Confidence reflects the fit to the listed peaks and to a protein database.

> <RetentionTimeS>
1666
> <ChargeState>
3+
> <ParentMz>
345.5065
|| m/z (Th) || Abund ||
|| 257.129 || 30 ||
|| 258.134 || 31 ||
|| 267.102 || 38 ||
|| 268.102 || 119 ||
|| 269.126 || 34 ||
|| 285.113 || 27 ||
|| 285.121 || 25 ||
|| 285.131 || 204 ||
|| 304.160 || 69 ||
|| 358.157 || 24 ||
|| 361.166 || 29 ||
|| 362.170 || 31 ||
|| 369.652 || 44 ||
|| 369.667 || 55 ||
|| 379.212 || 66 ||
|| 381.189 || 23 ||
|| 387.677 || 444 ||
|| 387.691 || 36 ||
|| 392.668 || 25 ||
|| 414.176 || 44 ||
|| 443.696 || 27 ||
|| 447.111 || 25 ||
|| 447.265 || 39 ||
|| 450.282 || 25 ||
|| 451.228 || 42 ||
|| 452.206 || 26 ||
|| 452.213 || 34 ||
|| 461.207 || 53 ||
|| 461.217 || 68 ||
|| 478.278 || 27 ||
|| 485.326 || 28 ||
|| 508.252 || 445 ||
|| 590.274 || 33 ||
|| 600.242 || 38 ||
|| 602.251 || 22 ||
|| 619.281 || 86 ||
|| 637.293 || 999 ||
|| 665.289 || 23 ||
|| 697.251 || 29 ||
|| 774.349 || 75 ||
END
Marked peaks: internal FH = 285.131, y2+ = 304.160, y6++ = 387.677, internal FHE = 414.176, y3+ = 451.228, y7-H2O++ = 452.206, y7++ = 461.217, y4+ = 508.252, y5-H2O+ = 619.281, y5+ = 637.293, y6+ = 774.349
Plausible peptides:
1. LFHEGFER | 99%
Molecular formula: C48H67N13O13
Mass error: -0.4 ppm
Share of listed intensity explained: 71%
Bond coverage: 6 of 7
Protein: Carboxypeptidase regulatory-like domain-containing protein (NEF87_001536, A0ABY6HP01)
Residues: 194-201
Precursor neutral mass: 1033.498 Da
Residues the ladder does not order: E7-R8

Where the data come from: Sample origin: Candidatus Lokiarchaeum ossiferum. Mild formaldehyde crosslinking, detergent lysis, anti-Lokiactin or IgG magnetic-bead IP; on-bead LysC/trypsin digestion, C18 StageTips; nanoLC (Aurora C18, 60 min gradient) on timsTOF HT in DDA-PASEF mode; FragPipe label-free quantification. Conditions of this sample: material: formaldehyde-crosslinked cell lysate; treatment: anti-Lokiactin antibody pull-down; extract: immunoprecipitation, on-bead digest. Enzymatic digestion was performed using trypsin. The experiment used timsTOF HT as its mass spectrometer.